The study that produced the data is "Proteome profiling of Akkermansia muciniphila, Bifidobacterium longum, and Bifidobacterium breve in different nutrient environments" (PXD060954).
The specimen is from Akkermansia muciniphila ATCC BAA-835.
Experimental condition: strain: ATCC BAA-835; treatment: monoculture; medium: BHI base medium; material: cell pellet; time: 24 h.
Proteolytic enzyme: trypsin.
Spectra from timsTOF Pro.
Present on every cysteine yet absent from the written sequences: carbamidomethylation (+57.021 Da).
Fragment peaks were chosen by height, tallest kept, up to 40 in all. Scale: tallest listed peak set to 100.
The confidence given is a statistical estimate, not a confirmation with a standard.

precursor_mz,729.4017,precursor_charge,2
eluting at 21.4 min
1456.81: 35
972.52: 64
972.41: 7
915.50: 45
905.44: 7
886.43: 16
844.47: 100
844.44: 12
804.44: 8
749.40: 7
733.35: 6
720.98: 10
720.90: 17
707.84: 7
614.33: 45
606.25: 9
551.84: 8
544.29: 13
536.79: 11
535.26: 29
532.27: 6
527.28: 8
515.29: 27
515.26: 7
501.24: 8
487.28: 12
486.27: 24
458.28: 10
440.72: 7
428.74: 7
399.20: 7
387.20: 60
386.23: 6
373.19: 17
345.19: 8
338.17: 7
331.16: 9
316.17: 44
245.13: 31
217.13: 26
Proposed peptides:
#1 MLAAVGAPVLSLCR 0.99
Molecular formula: C63H112N18O17S2 | Bonds covered: 7 of 13 | Source protein: Pseudouridine synthase (Amuc_1442, B2UKZ1) | Species: Akkermansia muciniphila | Precursor neutral mass: 1456.789 Da | Residues the ladder does not order: M1-L2, P8-L10, S11-R14
Peak annotations:
1456.81: 35 [?]
972.52: 64 [y9]
972.41: 7 [?]
915.50: 45 [y8]
905.44: 7 [?]
886.43: 16 [?]
844.47: 100 [y7]
844.44: 12 [?]
804.44: 8 [?]
749.40: 7 [?]
733.35: 6 [?]
720.98: 10 [?]
720.90: 17 [?]
707.84: 7 [?]
614.33: 45 [b7]
606.25: 9 [?]
551.84: 8 [?]
544.29: 13 [?]
536.79: 11 [?]
535.26: 29 [y4]
532.27: 6 [?]
527.28: 8 [?]
515.29: 27 [?]
515.26: 7 [?]
501.24: 8 [?]
487.28: 12 [?]
486.27: 24 [b5]
458.28: 10 [a5]
440.72: 7 [?]
428.74: 7 [?]
399.20: 7 [?]
387.20: 60 [b4]
386.23: 6 [?]
373.19: 17 [?]
345.19: 8 [?]
338.17: 7 [?]
331.16: 9 [?]
316.17: 44 [b3]
245.13: 31 [b2]
217.13: 26 [a2]